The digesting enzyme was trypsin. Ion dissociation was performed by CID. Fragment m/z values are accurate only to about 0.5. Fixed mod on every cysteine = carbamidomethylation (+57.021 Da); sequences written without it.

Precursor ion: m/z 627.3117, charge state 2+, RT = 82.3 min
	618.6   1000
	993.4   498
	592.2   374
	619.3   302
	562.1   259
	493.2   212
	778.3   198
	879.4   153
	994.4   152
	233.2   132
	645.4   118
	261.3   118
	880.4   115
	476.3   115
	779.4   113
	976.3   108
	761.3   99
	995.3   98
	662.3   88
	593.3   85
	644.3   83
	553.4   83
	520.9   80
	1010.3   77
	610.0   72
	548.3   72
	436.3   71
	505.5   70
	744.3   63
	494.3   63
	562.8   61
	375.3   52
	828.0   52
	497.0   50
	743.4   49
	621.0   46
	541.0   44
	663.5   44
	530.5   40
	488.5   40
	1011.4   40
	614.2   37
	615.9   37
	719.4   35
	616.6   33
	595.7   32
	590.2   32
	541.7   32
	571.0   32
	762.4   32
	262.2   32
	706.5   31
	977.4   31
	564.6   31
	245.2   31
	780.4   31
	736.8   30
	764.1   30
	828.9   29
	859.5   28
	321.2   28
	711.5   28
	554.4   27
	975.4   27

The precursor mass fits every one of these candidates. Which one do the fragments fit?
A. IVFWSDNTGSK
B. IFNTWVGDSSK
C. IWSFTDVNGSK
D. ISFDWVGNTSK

B

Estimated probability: 99%
Peak labels: 233.2 is a2, 261.3 is b2, 321.2 is y3, 375.3 is b3, 436.3 is y4, 476.3 is b4, 493.2 is y5, 494.3 is y5 iso1, 592.2 is y6, 593.3 is y6 iso1, 618.6 is precursor-H2O(2+), 644.3 is b5-H2O, 645.4 is b5-NH3, 662.3 is b5, 663.5 is b5 iso1, 743.4 is b6-H2O, 744.3 is b6-NH3, 761.3 is b6, 762.4 is b6 iso1, 778.3 is y7, 779.4 is y7 iso1, 879.4 is y8, 975.4 is y9-H2O, 976.3 is y9-NH3, 977.4 is y9-NH3 iso1, 993.4 is y9, 994.4 is y9 iso1